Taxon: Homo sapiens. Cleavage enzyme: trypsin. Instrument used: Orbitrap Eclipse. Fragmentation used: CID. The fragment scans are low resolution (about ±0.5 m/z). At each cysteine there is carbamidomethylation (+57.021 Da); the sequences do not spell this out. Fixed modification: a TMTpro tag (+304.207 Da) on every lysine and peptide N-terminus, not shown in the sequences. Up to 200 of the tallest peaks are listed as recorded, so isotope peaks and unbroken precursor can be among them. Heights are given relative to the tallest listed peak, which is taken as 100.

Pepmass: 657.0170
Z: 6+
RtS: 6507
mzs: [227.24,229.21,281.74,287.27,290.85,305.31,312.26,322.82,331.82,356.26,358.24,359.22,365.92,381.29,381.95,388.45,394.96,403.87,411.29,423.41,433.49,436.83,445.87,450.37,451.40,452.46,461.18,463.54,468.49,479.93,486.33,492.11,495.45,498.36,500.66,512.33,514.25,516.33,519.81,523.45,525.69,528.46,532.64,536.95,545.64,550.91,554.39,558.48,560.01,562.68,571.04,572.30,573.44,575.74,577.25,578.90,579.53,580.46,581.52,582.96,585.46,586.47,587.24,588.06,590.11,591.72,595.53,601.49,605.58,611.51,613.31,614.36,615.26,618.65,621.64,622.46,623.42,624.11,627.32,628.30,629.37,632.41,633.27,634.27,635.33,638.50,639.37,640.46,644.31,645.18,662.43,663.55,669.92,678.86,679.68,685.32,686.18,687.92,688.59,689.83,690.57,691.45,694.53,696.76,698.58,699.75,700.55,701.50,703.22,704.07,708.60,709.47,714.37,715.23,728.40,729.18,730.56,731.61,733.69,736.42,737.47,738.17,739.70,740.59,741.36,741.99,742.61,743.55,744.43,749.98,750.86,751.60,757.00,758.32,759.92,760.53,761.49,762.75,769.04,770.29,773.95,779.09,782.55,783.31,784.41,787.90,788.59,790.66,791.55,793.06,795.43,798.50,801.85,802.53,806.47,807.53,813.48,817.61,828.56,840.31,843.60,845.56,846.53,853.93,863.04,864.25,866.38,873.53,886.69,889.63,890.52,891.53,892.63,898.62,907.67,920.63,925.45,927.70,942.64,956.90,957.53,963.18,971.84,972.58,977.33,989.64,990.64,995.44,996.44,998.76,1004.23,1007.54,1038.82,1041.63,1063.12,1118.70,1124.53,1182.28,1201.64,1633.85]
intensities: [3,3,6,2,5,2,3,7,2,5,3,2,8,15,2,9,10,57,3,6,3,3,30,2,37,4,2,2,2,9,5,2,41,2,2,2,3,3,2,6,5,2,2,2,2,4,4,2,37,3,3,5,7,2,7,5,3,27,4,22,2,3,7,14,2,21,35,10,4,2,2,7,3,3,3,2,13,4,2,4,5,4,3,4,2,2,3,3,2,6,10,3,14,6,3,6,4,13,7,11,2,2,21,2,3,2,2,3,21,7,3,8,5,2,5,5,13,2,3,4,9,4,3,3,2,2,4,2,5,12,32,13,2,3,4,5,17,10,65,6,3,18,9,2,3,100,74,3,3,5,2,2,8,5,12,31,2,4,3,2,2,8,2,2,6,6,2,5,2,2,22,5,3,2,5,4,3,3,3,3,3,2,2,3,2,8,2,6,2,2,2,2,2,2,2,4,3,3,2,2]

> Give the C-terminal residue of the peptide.
Lysine, i.e. K.

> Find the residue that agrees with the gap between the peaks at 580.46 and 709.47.
The separation is 129.01, consistent with glutamate (E) at residue mass 129.04.

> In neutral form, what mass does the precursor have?
(m/z − 1.00728) × 6 = 3936.058 Da.

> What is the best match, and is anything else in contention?
  QGTAVEVEAESLDPTVKPVDVGGDEPEEK, probability 99%

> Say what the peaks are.
y1 = 451.40, y2 = 580.46, y3 = 709.47, y4 = 806.47, y4²⁺ = 403.87, y8²⁺ = 582.96, y10²⁺ = 689.83, y12²⁺ = 787.90, y16³⁺ = 769.04, y17³⁺ = 807.53, b4 = 662.43, b5 = 761.49, b5²⁺ = 381.29, b6 = 890.52, b6²⁺ = 445.87, b7 = 989.64, b7²⁺ = 495.45, b8 = 1118.70, b8²⁺ = 560.01, b9²⁺ = 595.53, b13 = 1633.85, b3-H2O = 573.44, y1 iso1 = 452.46, y2 iso1 = 581.52, b4 iso1 = 663.55, b6 iso1 = 891.53, b7 iso1 = 990.64